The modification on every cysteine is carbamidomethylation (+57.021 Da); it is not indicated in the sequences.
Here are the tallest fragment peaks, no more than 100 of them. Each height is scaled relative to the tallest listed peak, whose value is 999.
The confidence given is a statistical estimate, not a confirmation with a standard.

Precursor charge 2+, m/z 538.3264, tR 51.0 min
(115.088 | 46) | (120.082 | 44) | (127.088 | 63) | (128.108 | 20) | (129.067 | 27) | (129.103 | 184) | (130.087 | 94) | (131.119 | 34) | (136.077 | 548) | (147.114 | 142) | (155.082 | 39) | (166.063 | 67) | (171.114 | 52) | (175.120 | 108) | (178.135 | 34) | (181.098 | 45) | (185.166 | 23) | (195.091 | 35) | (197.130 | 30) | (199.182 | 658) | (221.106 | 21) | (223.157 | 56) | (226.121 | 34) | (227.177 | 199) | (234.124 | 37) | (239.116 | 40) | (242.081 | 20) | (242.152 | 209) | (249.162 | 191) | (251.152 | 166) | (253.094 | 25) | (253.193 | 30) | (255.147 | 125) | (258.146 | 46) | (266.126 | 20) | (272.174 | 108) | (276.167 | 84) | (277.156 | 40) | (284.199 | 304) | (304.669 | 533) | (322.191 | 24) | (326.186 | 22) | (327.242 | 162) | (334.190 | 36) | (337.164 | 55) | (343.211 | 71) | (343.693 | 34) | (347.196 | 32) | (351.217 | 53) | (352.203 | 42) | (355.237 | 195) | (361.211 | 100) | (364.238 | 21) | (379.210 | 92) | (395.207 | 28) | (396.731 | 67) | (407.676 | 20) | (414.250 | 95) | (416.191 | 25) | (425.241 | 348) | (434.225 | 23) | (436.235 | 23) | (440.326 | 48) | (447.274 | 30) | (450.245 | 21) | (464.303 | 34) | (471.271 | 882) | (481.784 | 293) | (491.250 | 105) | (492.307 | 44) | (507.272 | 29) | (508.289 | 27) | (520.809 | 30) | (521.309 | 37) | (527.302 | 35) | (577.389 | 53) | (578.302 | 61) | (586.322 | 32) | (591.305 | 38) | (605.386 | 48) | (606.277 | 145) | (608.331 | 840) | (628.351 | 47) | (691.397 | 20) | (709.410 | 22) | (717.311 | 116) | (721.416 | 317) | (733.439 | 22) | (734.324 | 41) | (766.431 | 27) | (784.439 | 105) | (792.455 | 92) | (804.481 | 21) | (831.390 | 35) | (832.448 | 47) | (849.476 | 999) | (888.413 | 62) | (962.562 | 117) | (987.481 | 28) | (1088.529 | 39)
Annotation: 175.120 (y1), 272.174 (y2), 343.211 (y3), 414.250 (y4), 471.271 (y5), 608.331 (y6), 304.669 (y6++), 721.416 (y7), 361.211 (y7++), 792.455 (y8), 396.731 (y8++), 849.476 (y9), 425.241 (y9++), 962.562 (y10), 481.784 (y10++), 227.177 (b2), 284.199 (b3), 355.237 (b4), 605.386 (b6), 733.439 (b8), 804.481 (b9), 255.147 (y2-NH3), 326.186 (y3-NH3), 591.305 (y6-NH3), 832.448 (y9-NH3), 199.182 (a2), 327.242 (a4), 577.389 (a6), 129.067 (internal GA), 171.114 (internal LG), 195.091 (internal HG), 223.157 (internal LH-CO), 242.152 (internal LGA), 251.152 (internal LH), 266.126 (internal HGA), 322.191 (internal ALH), 337.164 (internal HGAA), 379.210 (internal GALH)
Putative IDs:
1) LLGALHGAAPR	99%
Chemical formula: C48H82N16O12
Explained intensity: 68%
Cleavages seen: 10 of 10
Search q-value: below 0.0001
Observed mass: 1074.638 Da
Order not shown by the fragments: none
Further peaks fit a co-eluting peptide: YIIHTVGPQDGSAEK, 3+, precursor 538.95. Ions: 147.114 (y1), 277.156 (b2), 347.196 (y3), 434.225 (y4), 491.250 (y5), 527.302 (b4), 606.277 (y6), 628.351 (b5), 784.439 (b7), 831.390 (y8), 888.413 (y9), 987.481 (y10), 1088.529 (y11)

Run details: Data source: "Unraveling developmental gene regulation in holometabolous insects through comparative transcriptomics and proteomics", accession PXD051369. Sample source (organism): Bombyx mori. Sample details: material: whole animal; time: egg, freshly laid (white); stage: egg. The protease used was trypsin. Acquisition details: instrument Orbitrap Exploris 480, fragmentation HCD.